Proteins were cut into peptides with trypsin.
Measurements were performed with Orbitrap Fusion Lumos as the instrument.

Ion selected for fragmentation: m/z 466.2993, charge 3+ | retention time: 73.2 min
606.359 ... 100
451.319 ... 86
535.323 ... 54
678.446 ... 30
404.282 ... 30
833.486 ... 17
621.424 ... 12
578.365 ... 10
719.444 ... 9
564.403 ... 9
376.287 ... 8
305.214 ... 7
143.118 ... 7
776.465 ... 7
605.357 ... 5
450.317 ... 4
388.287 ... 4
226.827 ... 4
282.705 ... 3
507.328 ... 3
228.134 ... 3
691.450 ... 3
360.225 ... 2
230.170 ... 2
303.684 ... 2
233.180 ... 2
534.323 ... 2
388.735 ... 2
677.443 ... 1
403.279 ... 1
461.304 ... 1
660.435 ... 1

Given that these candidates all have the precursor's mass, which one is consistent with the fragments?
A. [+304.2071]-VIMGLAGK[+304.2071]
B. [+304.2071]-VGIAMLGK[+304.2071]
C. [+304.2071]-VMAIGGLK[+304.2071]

C fits best.

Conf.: 99%
Fragment annotation: 228.134 = IGG internal | 282.705 = y2 2+ | 305.214 = intact tag | 376.287 = a1 | 404.282 = b1 | 451.319 = y1 | 507.328 = a2 | 535.323 = b2 | 564.403 = y2 | 578.365 = a3 | 606.359 = b3 | 621.424 = y3 | 660.435 = y4-H2O | 678.446 = y4 | 691.450 = a4 | 719.444 = b4 | 776.465 = b5 | 833.486 = b6